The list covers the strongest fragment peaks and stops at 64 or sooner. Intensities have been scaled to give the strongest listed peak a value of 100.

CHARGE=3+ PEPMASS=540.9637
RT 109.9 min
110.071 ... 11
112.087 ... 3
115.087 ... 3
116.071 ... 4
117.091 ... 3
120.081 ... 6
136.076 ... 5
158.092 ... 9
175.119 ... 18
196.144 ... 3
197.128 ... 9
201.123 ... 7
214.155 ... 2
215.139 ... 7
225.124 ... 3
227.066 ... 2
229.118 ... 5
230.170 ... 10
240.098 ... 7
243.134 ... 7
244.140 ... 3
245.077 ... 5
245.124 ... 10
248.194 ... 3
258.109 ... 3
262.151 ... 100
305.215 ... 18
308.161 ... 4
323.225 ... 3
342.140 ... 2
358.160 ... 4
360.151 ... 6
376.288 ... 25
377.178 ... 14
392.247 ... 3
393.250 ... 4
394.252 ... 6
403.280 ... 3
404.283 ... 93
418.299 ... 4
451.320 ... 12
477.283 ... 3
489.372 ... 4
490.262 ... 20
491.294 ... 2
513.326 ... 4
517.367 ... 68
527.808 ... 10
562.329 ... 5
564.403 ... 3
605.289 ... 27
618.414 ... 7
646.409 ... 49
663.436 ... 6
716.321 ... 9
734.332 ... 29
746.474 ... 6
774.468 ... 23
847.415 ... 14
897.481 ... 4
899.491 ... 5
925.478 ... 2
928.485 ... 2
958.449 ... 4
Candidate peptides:
1) [TMTpro]-VLEQLEDLDSR (99%)
Modified residues: a TMTpro tag on the N-terminus; Calculated monoisotopic mass: 1619.8691 Da; Precursor error: +0.1 ppm; Share of listed intensity explained: 81%; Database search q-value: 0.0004; From protein: DNA (cytosine-5)-methyltransferase 1 (DNMT1, P26358); Location: 910-920; Organism: Homo sapiens; Precursor neutral mass: 1619.869 Da; Order not shown by the fragments: none
Labelled peaks:
110.071 ... 11 ?
112.087 ... 3 immonium R-17
115.087 ... 3 ?
116.071 ... 4 ?
117.091 ... 3 ?
120.081 ... 6 ?
136.076 ... 5 ?
158.092 ... 9 y1-17
175.119 ... 18 y1
196.144 ... 3 ?
197.128 ... 9 ?
201.123 ... 7 internal DL-28
214.155 ... 2 ?
215.139 ... 7 internal LE-28
225.124 ... 3 internal LE-18
227.066 ... 2 internal ED-18
229.118 ... 5 internal DL
230.170 ... 10 ?
240.098 ... 7 internal EQ-18
243.134 ... 7 internal LE
244.140 ... 3 y2-18
245.077 ... 5 internal ED
245.124 ... 10 y2-17
248.194 ... 3 ?
258.109 ... 3 internal EQ
262.151 ... 100 y2
305.215 ... 18 cleaved tag
308.161 ... 4 ?
323.225 ... 3 ?
342.140 ... 2 ?
358.160 ... 4 internal LED
360.151 ... 6 y3-17
376.288 ... 25 a1
377.178 ... 14 y3
392.247 ... 3 ?
393.250 ... 4 ?
394.252 ... 6 ?
403.280 ... 3 ?
404.283 ... 93 b1
418.299 ... 4 ?
451.320 ... 12 ?
477.283 ... 3 ?
489.372 ... 4 a2
490.262 ... 20 y4
491.294 ... 2 ?
513.326 ... 4 ?
517.367 ... 68 b2
527.808 ... 10 ?
562.329 ... 5 ?
564.403 ... 3 ?
605.289 ... 27 y5
618.414 ... 7 a3
646.409 ... 49 b3
663.436 ... 6 ?
716.321 ... 9 y6-18
734.332 ... 29 y6
746.474 ... 6 a4
774.468 ... 23 b4
847.415 ... 14 y7
897.481 ... 4 ?
899.491 ... 5 ?
925.478 ... 2 ?
928.485 ... 2 ?
958.449 ... 4 y8-17

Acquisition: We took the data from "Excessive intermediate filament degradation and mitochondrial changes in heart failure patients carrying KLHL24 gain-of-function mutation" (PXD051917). Organism: Homo sapiens. The digestion used trypsin. Instrument: Orbitrap Exploris 480, HCD.